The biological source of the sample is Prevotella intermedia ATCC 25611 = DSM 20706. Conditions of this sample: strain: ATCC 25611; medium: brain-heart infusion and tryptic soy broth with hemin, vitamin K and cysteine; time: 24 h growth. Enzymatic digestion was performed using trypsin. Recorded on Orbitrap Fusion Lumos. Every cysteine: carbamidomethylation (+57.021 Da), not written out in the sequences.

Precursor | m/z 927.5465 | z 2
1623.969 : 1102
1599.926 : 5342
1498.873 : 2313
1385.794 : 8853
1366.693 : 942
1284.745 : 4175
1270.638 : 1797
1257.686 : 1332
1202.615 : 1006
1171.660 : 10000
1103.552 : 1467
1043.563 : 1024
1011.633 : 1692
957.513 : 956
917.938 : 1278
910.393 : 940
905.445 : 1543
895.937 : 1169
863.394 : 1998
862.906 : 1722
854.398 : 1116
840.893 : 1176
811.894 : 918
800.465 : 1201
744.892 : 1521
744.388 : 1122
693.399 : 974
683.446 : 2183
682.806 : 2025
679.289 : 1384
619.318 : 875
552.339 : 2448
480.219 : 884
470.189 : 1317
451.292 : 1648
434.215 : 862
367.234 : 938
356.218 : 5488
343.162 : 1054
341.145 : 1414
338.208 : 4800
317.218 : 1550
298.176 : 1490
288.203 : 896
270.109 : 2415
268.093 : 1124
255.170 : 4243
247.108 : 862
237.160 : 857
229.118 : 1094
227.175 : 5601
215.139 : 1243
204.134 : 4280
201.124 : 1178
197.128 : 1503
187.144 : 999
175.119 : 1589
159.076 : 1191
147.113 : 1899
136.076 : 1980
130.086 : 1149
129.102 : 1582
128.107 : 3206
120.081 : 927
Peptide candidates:
1. [Acetyl]-LVTITICTARPGIVIGK - strong
Modified residues: acetylation on the N-terminus | Calculated mass: 1853.0808 Da | Precursor error: -1.3 ppm | Backbone bonds with an ion: 9 of 16 | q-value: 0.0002
Fragment matches:
ion	m/z
y1	147.11
y2	204.13
y3	317.22
y10	1011.63
y12	1284.75
y13	1385.79
y13++	693.40
y14	1498.87
y15	1599.93
y15++	800.47
b2	255.17
b3	356.22
b10	1171.66
y1-H2O	129.10
y1-NH3	130.09
b2-H2O	237.16
b3-H2O	338.21
b4-H2O	451.29
b5-H2O	552.34
a1	128.11
a2	227.18
int(TI-CO)	187.14
int(TI-H2O)	197.13
int(VT)	201.12
int(TI)	215.14
int(PGIV)	367.23